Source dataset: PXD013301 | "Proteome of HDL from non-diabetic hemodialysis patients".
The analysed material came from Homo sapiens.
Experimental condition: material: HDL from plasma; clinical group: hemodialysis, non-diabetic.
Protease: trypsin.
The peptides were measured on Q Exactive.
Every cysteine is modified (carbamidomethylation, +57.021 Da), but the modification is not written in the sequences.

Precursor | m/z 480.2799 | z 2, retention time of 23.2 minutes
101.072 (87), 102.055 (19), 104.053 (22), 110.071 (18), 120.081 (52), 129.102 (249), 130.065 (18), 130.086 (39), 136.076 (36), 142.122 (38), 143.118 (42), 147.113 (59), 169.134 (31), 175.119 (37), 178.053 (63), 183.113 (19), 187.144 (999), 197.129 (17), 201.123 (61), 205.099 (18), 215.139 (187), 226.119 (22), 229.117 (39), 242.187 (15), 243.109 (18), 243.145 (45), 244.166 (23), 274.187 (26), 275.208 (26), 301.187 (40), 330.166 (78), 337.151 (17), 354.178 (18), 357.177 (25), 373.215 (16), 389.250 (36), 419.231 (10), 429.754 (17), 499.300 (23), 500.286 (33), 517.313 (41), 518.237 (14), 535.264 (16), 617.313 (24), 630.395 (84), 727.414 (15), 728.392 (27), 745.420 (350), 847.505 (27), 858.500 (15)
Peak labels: 101.07 -> Q immonium, 129.10 -> y1-18, 130.09 -> y1-17, 147.11 -> y1, 187.14 -> a2, 197.13 -> b2-18, 201.12 -> LD-28 internal, 215.14 -> b2, 229.12 -> LD internal, 243.11 -> QN internal, 243.15 -> NK internal, 275.21 -> y2, 330.17 -> b3, 357.18 -> DIQ internal, 373.22 -> y6(2+), 389.25 -> y3, 429.75 -> y7(2+), 499.30 -> y4-18, 500.29 -> y4-17, 517.31 -> y4, 630.40 -> y5, 727.41 -> y6-18, 728.39 -> y6-17, 745.42 -> y6, 858.50 -> y7
Sequence: TLDIQNKK, 99%
Elemental formula: C41H74N12O14
Explained intensity: 79%
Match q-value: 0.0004
Protein: Apolipoprotein B-100 (APOB, P04114)
Location: 1093-1100
Species: Homo sapiens
Peptide ends: one end was not made by the enzyme